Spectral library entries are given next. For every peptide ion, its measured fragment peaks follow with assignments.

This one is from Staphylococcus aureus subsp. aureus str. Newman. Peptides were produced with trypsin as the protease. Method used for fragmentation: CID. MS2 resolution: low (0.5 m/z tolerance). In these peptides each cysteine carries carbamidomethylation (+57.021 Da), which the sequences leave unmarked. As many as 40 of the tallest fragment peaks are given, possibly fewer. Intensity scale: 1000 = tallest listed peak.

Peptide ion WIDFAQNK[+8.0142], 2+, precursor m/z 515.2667
843.49 ; intensité 61 <y7>
761.28 ; intensité 52 <b6>
731.03 ; intensité 61
730.39 ; intensité 1000 <y6>
729.40 ; intensité 111
693.47 ; intensité 77
692.60 ; intensité 354
683.67 ; intensité 50
672.91 ; intensité 29
646.03 ; intensité 24
645.04 ; intensité 92
643.89 ; intensité 57
643.12 ; intensité 407
633.58 ; intensité 42
616.37 ; intensité 25 <y5 13C>
615.42 ; intensité 134 <y5>
614.27 ; intensité 38
592.52 ; intensité 77
588.23 ; intensité 24
583.58 ; intensité 39
534.62 ; intensité 50
506.67 ; intensité 793 <p-H2O²⁺>
502.95 ; intensité 41
498.25 ; intensité 85
497.51 ; intensité 49
496.26 ; intensité 32
492.74 ; intensité 58
468.25 ; intensité 72 <y4>
462.19 ; intensité 129
456.03 ; intensité 59
415.25 ; intensité 41 <b3>
398.18 ; intensité 37
397.16 ; intensité 38
300.06 ; intensité 157 <b2>
283.15 ; intensité 30
272.12 ; intensité 402 <a2>
269.15 ; intensité 24 <y2>
255.07 ; intensité 150
210.10 ; intensité 27
159.09 ; intensité 24
Estimated confidence: firm

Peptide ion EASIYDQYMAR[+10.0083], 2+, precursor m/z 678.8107
1156.79 ; intensité 109 <y9>
1083.70 ; intensité 39 <b9-H2O>
1069.64 ; intensité 66 <y8>
956.56 ; intensité 1000 <y7>
955.58 ; intensité 75
952.65 ; intensité 102 <b8-H2O>
939.53 ; intensité 32 <y7-NH3>
933.11 ; intensité 138
908.24 ; intensité 32
878.67 ; intensité 51
811.89 ; intensité 56
798.71 ; intensité 38
793.49 ; intensité 542 <y6>
792.66 ; intensité 54
789.40 ; intensité 40 <b7-H2O>
780.52 ; intensité 73
776.53 ; intensité 33 <y6-NH3>
773.06 ; intensité 33
731.63 ; intensité 37
704.90 ; intensité 32
669.94 ; intensité 219 <p-H2O²⁺>
666.64 ; intensité 73
661.43 ; intensité 153
660.65 ; intensité 218
629.32 ; intensité 46
585.37 ; intensité 66
578.97 ; intensité 106 <y9²⁺>
569.93 ; intensité 61 <y9-H2O²⁺>
550.37 ; intensité 163 <y4>
547.34 ; intensité 35 <b5-H2O 13C>
546.30 ; intensité 111 <b5-H2O>
535.24 ; intensité 59
478.71 ; intensité 51
387.25 ; intensité 104 <y3>
383.15 ; intensité 200
365.29 ; intensité 65
355.22 ; intensité 92
337.24 ; intensité 59
270.20 ; intensité 33 <b3-H2O>
256.21 ; intensité 49 <y2>
Estimated confidence: firm

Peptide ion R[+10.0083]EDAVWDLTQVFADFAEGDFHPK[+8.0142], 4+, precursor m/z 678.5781
916.82 ; intensité 234
902.65 ; intensité 256 <b15²⁺>
882.37 ; intensité 294 <b7>
880.48 ; intensité 309
872.01 ; intensité 419
861.41 ; intensité 332
859.18 ; intensité 643 <y15²⁺>
837.41 ; intensité 278 <y7>
819.88 ; intensité 427
808.48 ; intensité 1000 <y14²⁺>
799.59 ; intensité 429
798.58 ; intensité 470
787.44 ; intensité 236
762.42 ; intensité 260
744.56 ; intensité 573 <y13²⁺>
743.86 ; intensité 574
711.27 ; intensité 411 <y18³⁺>
708.49 ; intensité 306 <y6>
695.02 ; intensité 549 <y12²⁺>
669.68 ; intensité 263
666.93 ; intensité 264
662.56 ; intensité 455
661.45 ; intensité 575
660.51 ; intensité 625
650.50 ; intensité 303
643.49 ; intensité 445
642.72 ; intensité 254
631.77 ; intensité 239
618.17 ; intensité 309
607.44 ; intensité 431
604.54 ; intensité 275
595.63 ; intensité 234
593.71 ; intensité 235
586.46 ; intensité 239
585.50 ; intensité 681
581.43 ; intensité 475 <b5>
548.75 ; intensité 438
547.46 ; intensité 466
540.16 ; intensité 256
448.53 ; intensité 285
Estimated confidence: firm